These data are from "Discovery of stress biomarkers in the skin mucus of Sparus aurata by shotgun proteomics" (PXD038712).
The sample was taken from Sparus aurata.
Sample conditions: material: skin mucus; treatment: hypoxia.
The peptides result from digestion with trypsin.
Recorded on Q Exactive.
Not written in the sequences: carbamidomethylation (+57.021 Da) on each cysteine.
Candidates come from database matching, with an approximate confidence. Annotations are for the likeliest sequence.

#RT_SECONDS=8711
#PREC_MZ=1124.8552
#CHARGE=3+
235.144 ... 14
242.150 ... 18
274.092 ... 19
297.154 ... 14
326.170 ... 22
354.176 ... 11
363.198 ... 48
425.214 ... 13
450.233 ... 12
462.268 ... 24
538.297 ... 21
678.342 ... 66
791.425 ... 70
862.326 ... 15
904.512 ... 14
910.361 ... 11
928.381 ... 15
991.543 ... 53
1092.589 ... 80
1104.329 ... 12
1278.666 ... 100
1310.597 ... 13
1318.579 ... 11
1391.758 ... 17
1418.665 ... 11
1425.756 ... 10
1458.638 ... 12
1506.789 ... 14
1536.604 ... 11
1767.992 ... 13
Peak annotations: 363.198 (y3) | 462.268 (y4) | 678.342 (y6) | 791.425 (y7) | 904.512 (y8) | 991.543 (y9) | 1092.589 (y10) | 1278.666 (y11) | 1391.758 (y12) | 242.150 (b2) | 538.297 (b6) | 450.233 (b5-NH3) | 297.154 (int PGAA) | 354.176 (int PGAAG) | 425.214 (int PGAAGA)
Assignment: QLPGAAGAGDNNNEDEEGQNLWTSILSEVSTR (good, 90%)
Molecular formula: C139H218N42O56
Monoisotopic mass: 3371.5502 Da
Precursor mass error: -1.9 ppm
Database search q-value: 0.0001
Source protein: Dynein light intermediate chain (DYNC1LI2, A0A671TMC1)
Residues: 8-39
Species: Sparus aurata
Neutral mass: 3371.544 Da
Residues the ladder does not order: Q1-L2, P3-A6, G7-N20, S27-E28, S30-R32